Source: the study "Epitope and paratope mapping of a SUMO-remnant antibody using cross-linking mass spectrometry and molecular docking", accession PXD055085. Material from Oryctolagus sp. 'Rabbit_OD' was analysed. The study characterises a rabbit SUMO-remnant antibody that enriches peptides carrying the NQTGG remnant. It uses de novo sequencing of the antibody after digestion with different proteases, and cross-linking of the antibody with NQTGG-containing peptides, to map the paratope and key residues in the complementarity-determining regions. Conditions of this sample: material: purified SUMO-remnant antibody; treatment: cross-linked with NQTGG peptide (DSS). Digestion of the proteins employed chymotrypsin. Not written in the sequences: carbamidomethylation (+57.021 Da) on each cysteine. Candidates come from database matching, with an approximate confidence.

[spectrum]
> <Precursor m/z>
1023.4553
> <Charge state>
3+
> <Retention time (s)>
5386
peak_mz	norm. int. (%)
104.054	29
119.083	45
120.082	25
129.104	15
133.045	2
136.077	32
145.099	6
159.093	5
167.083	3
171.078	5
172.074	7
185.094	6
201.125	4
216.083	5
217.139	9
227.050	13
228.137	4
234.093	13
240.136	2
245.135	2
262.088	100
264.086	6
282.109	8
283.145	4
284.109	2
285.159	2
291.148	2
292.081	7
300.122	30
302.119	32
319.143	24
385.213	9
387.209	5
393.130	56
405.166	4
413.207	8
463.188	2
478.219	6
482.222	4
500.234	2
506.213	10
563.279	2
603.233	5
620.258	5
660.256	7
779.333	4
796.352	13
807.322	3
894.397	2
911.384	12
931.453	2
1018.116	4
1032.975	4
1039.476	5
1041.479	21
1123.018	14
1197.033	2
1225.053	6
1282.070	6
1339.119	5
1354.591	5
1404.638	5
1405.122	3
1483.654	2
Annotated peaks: 104.054 [M immonium], 120.082 [F immonium], 133.045 [C(cam) immonium], 136.077 [Y immonium], 159.093 [W immonium], 167.083 [internal PS-18], 172.074 [internal NG], 185.094 [internal PS], 201.125 [internal IS], 217.139 [internal MI-28], 228.137 [internal IN], 234.093 [a2], 245.135 [internal MI], 262.088 [b2], 264.086 [internal CM-28], 282.109 [internal PSD-18], 285.159 [internal ING], 292.081 [internal CM], 300.122 [internal PSD], 319.143 [internal NGF], 393.130 [b3], 405.166 [internal CMI], 413.207 [internal PSDI], 463.188 [internal YPSD], 478.219 [a4], 506.213 [b4], 603.233 [b5-17], 620.258 [b5], 660.256 [b6-17], 779.333 [y7-17], 796.352 [y7], 807.322 [b7-17], 911.384 [y8], 1032.975 [y18-17^2+], 1039.476 [y9], 1041.479 [y18^2+], 1123.018 [y19^2+], 1225.053 [y21^2+], 1282.070 [y22^2+], 1354.591 [y11], 1483.654 [y12]
Best hit: TCMINGFYPSDISVEWEKN[Deamidated]GKAEDNY (prob. 85%)
Mods: deamidation on N19
Chemical formula: C134H194N32O47S2